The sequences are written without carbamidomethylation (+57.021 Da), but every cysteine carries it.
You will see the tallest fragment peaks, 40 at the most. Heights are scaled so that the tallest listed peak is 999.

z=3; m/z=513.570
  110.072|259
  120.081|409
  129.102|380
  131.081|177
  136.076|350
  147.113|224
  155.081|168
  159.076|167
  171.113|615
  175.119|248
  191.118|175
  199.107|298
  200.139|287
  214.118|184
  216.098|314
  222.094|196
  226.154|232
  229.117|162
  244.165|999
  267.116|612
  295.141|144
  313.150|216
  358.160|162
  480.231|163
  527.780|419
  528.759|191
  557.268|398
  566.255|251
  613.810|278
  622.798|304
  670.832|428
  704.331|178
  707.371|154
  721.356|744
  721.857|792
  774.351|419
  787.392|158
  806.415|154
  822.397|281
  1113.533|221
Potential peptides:
  MYLDEIGHEEFR [0.90]
Theoretical neutral mass: 1537.6871 Da; Intensity explained: 26%; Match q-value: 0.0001; Residues the ladder does not order: D4-I6, G7-F11
Assigned peaks:
ion	m/z
Imm-H	110.072
Imm-F	120.081
Imm-Y	136.076
y(1)	175.119
a(2)	267.116
int. LDE	358.160
y(9)^2	566.255
y(10)^2	622.798
y(11)^2	704.331
y(6)	774.351

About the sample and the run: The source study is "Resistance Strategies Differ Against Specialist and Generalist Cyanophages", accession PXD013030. Recorded for this sample: organism: Synechococcus; treatment: cyanophage infection. Digestion protease: trypsin. Fragmentation by HCD; spectra measured on Q Exactive.